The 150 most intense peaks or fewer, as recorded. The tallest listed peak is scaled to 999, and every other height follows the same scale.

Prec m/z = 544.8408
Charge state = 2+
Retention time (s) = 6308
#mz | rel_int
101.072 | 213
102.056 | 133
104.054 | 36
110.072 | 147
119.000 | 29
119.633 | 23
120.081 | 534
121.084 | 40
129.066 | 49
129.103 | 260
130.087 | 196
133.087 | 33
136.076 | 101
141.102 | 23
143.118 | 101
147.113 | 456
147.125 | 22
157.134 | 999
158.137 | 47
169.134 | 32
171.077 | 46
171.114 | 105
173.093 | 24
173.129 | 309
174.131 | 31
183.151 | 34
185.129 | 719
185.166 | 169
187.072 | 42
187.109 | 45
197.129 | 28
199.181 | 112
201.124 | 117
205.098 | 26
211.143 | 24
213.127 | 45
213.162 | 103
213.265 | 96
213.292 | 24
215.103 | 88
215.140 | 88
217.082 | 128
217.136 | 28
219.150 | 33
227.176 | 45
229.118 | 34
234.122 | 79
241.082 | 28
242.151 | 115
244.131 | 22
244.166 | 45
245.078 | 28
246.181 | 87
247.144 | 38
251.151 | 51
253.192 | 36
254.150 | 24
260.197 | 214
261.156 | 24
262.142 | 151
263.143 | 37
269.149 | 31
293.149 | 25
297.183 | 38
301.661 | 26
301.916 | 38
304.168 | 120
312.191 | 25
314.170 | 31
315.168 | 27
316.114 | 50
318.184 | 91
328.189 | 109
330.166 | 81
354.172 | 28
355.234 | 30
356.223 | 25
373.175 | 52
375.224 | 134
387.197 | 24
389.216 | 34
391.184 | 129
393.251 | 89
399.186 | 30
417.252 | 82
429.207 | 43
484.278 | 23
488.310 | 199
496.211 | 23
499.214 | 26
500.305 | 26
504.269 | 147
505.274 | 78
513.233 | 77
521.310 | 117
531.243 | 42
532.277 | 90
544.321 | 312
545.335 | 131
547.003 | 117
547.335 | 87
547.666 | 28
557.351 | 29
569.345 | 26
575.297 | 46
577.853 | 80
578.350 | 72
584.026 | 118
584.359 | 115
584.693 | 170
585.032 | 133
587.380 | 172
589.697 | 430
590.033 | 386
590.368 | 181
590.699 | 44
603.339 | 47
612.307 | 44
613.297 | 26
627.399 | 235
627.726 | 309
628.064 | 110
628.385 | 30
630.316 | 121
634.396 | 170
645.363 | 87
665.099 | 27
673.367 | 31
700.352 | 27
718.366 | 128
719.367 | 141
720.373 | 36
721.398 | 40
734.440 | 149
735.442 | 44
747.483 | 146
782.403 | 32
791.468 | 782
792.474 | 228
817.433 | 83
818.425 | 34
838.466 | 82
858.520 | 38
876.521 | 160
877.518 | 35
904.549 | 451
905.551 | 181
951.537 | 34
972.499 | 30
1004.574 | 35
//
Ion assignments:
147.11 y1
260.20 y2
375.22 y3
488.31 y4
587.38 y5
734.44 y6
791.47 y7
904.55 y8
185.13 b2
355.23 b4
129.10 y1-H2O
130.09 y1-NH3
157.13 a2
304.17 GFV internal
318.18 LGF internal
328.19 VLD internal
417.25 LGFV internal
120.08 immonium F
121.08 immonium F isotope
158.14 a2 isotope
735.44 y6 isotope
792.47 y7 isotope
905.55 y8 isotope
Ranked matches:
- ALLGFVLDLK (99%)
Modified residues: none; Formula: C53H89N11O13; Mass error: +2.7 ppm; Matched intensity: 39%; Cleavages seen: 8 of 9; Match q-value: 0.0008; From protein: Calcium-transporting ATPase (Atp2b3, Q0VF55); Residues: 546-555; Organism: Mus musculus

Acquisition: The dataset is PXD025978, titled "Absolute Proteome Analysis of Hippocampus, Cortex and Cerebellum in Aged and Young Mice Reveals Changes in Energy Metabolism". The sample derives from Mus musculus. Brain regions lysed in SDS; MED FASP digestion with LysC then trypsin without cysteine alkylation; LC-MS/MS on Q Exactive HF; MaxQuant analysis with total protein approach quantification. The sample: strain: C57BL/10J; extract: SDS lysate, MED FASP LysC and trypsin digest. The protein sample was treated with trypsin for digestion. Measured on Q Exactive HF (HCD).